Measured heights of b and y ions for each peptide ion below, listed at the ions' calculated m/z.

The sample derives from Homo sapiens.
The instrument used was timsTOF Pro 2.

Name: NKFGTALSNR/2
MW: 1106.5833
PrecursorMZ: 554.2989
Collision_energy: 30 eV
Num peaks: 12
243.15 49 b2
376.19 145 y3
390.21 171 b3
447.24 86 b4
489.28 168 y4
548.28 86 b5
560.32 143 y5
619.32 92 b6
661.36 134 y6
718.38 653 y7
732.40 35 b7
865.45 999 y8

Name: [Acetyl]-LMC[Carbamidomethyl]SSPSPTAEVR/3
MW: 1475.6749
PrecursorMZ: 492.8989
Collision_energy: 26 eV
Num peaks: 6
403.23 999 y3
472.25 56 y9²⁺
718.29 56 b6
759.40 89 y7
805.32 10 b7
1074.46 43 b10

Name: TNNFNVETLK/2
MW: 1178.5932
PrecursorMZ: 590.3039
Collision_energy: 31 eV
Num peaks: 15
216.10 603 b2
260.20 280 y2
330.14 270 b3
361.24 179 y3
477.21 507 b4
490.29 661 y4
589.36 174 y5
591.25 521 b5
690.32 188 b6
703.40 893 y6
819.36 116 b7
850.47 999 y7
920.41 208 b8
964.51 879 y8
1078.55 256 y9

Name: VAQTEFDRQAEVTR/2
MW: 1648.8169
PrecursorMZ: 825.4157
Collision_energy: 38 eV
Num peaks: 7
375.24 815 y3
504.28 657 y4
703.37 355 y6
791.36 841 b7
859.47 631 y7
1075.52 999 b9
1275.60 670 b11

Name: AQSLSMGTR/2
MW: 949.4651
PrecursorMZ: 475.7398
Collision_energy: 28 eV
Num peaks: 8
276.17 125 y2
287.14 133 b3
333.19 222 y3
464.23 125 y4
551.26 395 y5
664.34 79 y6
751.38 999 y7
879.44 232 y8

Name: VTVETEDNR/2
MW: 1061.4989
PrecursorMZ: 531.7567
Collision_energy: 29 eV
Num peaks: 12
201.12 50 b2
289.16 152 y2
300.19 27 b3
404.19 82 y3
429.23 50 b4
533.23 78 y4
634.28 310 y5
659.32 16 b6
763.32 999 y6
774.35 43 b7
862.39 764 y7
963.44 257 y8

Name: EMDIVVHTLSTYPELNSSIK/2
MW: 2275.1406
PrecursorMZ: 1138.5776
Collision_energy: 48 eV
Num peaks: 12
588.27 477 b5
661.39 999 y6
687.34 760 b6
824.40 611 b7
887.48 939 y8
925.44 537 b8
1038.53 999 b9
1050.55 671 y9
1125.56 358 b10
1238.63 805 y11
1389.67 552 b12
1452.76 790 y13

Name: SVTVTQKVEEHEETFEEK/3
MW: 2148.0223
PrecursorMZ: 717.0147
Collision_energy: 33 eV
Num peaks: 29
276.16 408 y2
288.16 274 b3
387.22 220 b4
405.20 113 y3
488.27 387 b5
524.73 510 y8²⁺
589.25 370 y9²⁺
619.82 381 b11²⁺
653.31 118 y5
653.78 500 y10²⁺
684.34 467 b12²⁺
703.31 220 y11²⁺
767.36 258 y12²⁺
782.36 311 y6
799.39 215 b14²⁺
831.39 338 y13²⁺
872.92 301 b15²⁺
881.91 999 y14²⁺
911.40 317 y7
931.44 414 y15²⁺
937.44 204 b16²⁺
972.54 193 b9
981.97 430 y16²⁺
1001.97 376 b17²⁺
1031.50 365 y17²⁺
1048.46 354 y8
1101.58 64 b10
1177.50 64 y9
1306.54 124 y10

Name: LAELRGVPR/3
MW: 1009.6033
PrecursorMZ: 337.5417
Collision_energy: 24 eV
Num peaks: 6
272.17 368 y2
349.23 736 y6²⁺
371.24 348 y3
413.75 598 y7²⁺
428.26 559 y4
449.27 999 y8²⁺

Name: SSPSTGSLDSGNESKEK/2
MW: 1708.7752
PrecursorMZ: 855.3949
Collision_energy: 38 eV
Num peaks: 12
404.25 774 y3
491.28 451 y4
620.32 935 y5
717.34 709 b8
832.37 467 b9
878.42 387 y8
919.40 403 b10
993.45 999 y9
1106.53 210 y10
1193.56 774 y11
1250.59 354 y12
1351.63 322 y13

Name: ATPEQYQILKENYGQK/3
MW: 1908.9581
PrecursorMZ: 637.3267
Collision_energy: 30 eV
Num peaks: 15
332.19 179 y3
490.26 188 y8²⁺
495.26 59 y4
546.81 112 y9²⁺
609.30 175 y5
610.84 228 y10²⁺
692.37 135 y11²⁺
738.34 107 y6
756.40 122 y12²⁺
820.92 112 y13²⁺
866.44 135 y7
869.44 999 y14²⁺
979.52 112 y8
1092.60 59 y9
1220.66 21 y10

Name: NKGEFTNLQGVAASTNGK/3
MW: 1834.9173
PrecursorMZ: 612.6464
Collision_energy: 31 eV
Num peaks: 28
318.18 172 y3
324.67 302 y7²⁺
339.17 179 b6²⁺
396.19 176 b7²⁺
419.22 141 y4
429.21 151 b4
452.73 264 b8²⁺
466.74 267 y10²⁺
506.26 436 y5
516.76 331 b9²⁺
545.27 200 b10²⁺
576.28 302 b5
577.29 742 y6
594.80 200 b11²⁺
630.32 183 b12²⁺
630.83 243 y13²⁺
648.33 999 y7
677.33 190 b6
704.36 193 y14²⁺
747.40 419 y8
791.37 718 b7
804.42 633 y9
904.45 398 b8
932.48 471 y10
1032.51 193 b9
1089.53 334 b10
1159.61 120 y12
1188.60 137 b11